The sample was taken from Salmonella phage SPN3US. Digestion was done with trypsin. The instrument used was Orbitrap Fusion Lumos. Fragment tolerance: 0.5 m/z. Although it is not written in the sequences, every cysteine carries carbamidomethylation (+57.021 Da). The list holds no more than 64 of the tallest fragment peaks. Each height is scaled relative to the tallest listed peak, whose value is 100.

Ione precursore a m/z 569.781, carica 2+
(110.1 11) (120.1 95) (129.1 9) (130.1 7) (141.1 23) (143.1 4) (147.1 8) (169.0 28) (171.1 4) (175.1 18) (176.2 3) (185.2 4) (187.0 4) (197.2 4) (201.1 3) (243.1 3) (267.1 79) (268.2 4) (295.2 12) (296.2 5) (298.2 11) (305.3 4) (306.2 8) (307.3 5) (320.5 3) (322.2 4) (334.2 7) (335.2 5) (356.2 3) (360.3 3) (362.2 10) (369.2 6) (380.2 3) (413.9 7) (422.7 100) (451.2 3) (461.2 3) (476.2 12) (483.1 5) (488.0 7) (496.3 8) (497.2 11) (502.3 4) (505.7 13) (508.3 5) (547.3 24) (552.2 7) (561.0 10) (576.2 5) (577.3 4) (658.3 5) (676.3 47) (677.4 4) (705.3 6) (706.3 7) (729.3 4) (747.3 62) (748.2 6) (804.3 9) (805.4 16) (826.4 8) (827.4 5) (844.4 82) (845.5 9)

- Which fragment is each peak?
  147.1 y1 +K | 305.3 y3 +GT | 362.2 y4 +G | 476.2 y5 +N | 547.3 y6 +A | 676.3 y7 +E | 747.3 y8 +A | 844.4 y9 +P | 422.7 y9^2 | 496.3 y10^2 +F | 295.2 b2 +FF | 129.1 y1-18 | 658.3 y7-18 | 729.3 y8-18 | 826.4 y9-18 | 267.1 a2 | 561.0 precursor-18^2 | 677.4 y7+i | 748.2 y8+i | 845.5 y9+i

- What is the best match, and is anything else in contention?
  FFPAEANGGTK - 0.99

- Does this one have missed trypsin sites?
  None present.

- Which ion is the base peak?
  The identity of the m/z 422.7 peak is y9^2: the last 9 residues (PAEANGGTK), charge 2+.

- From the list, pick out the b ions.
  b2.